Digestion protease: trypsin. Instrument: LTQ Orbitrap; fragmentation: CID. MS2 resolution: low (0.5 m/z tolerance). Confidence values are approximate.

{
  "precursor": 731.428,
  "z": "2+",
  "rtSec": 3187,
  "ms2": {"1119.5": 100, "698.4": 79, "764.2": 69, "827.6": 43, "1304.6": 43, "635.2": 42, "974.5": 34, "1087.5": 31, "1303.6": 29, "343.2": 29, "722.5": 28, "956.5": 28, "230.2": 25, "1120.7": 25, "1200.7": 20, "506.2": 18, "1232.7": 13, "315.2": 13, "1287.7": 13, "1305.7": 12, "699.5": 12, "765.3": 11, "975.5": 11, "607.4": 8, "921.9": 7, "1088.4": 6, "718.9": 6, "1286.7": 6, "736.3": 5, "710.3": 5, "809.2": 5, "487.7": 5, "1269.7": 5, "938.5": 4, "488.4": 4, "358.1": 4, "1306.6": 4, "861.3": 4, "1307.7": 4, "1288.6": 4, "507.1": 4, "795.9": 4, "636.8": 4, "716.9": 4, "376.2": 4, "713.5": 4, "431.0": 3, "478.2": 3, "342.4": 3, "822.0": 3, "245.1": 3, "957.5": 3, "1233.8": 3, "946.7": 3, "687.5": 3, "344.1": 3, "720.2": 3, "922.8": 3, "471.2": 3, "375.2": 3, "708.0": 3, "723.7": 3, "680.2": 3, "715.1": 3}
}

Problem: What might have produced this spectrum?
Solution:
* [TMT6plex]-IYEEPIILSR | 99%

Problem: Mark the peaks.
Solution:
m/z 375.2: y3
m/z 698.4: y6
m/z 827.6: y7
m/z 956.5: y8
m/z 1119.5: y9
m/z 343.2: b1
m/z 506.2: b2
m/z 635.2: b3
m/z 764.2: b4
m/z 861.3: b5
m/z 974.5: b6
m/z 1087.5: b7
m/z 1200.7: b8
m/z 1287.7: b9
m/z 245.1: y2-NH3
m/z 358.1: y3-NH3
m/z 471.2: y4-NH3
m/z 938.5: y8-H2O
m/z 1269.7: b9-H2O
m/z 315.2: a1
m/z 478.2: a2
m/z 607.4: a3
m/z 736.3: a4
m/z 722.5: precursor-H2O++
m/z 507.1: b2 isotope
m/z 699.5: y6 isotope
m/z 765.3: b4 isotope
m/z 957.5: y8 isotope
m/z 975.5: b6 isotope
m/z 1088.4: b7 isotope
m/z 1120.7: y9 isotope
m/z 1288.6: b9 isotope